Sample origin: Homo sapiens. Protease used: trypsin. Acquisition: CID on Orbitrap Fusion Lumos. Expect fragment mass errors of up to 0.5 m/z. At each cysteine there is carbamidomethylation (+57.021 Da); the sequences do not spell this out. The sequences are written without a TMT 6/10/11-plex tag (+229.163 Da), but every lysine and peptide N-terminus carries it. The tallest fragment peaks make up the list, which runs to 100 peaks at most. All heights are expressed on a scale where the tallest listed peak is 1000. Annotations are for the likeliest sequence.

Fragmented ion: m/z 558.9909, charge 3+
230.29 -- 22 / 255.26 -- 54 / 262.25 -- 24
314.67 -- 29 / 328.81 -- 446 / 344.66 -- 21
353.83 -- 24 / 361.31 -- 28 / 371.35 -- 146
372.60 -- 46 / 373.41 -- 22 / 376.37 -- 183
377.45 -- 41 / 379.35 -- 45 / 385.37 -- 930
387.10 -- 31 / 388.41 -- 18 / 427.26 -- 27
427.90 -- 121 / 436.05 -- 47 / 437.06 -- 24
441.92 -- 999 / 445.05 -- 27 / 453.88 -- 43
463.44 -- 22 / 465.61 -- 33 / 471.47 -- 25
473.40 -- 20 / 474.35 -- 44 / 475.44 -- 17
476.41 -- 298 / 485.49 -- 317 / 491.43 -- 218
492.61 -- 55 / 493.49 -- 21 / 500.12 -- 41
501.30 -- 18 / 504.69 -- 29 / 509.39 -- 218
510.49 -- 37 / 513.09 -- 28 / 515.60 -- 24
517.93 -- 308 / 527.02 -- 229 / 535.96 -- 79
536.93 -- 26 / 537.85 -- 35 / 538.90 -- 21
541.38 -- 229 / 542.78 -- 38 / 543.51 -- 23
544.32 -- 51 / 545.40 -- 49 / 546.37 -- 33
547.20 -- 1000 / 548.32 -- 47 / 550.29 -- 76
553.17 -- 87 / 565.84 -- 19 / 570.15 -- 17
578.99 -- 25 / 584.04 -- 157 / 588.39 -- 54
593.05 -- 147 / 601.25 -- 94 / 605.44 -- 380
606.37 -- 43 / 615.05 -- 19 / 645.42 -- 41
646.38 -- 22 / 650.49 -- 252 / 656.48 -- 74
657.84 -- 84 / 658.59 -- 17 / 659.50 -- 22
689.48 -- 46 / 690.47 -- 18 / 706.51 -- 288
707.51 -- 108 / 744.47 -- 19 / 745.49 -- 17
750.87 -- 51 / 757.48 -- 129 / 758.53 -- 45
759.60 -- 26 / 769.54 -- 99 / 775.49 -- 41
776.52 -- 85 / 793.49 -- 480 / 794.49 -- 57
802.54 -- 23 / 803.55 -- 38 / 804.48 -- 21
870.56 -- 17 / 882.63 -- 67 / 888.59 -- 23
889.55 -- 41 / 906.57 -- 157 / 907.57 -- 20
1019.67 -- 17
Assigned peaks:
  441.92 b(6)(2+)
  385.37 b(5)(2+)
  793.49 y(5)
  328.81 b(4)(2+)
  605.44 y(3)
  485.49 b(7)(2+)
  476.41 b(7)-H2O(2+)
  706.51 y(4)
  650.49 b(10)(2+)
  527.02 b(8)-H2O(2+)
  509.39 b(3)
  491.43 y(2)
  376.37 y(1)
  584.04 y(8)(2+) or b(9)-H2O(2+)
  906.57 y(6)
  593.05 b(9)(2+)
  707.51 y(4) isotope
  769.54 b(5)
  553.17 precursor-H2O(3+)
  776.52 y(5)-NH3
  656.48 b(4)
  882.63 b(6)
  794.49 y(5) isotope
  492.61 y(2) isotope
  588.39 y(3)-NH3
  689.48 y(4)-NH3
  474.35 y(2)-NH3
  453.88 y(6)(2+)
  606.37 y(3) isotope
  377.45 y(1) isotope
  473.40 y(2)-H2O
  907.57 y(6) isotope
  690.47 y(4)-NH3 isotope
  475.44 y(2)-NH3 isotope
  1019.67 y(7)
Top hit: AAHFLLSTNDK (almost certain, 99%)
PTMs: only the fixed ones
Calculated mass: 1673.9507 Da
Intensity explained: 63%
Bond coverage: 8 of 10
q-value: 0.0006
Protein's organism: Homo sapiens
Order not shown by the fragments: A1-H3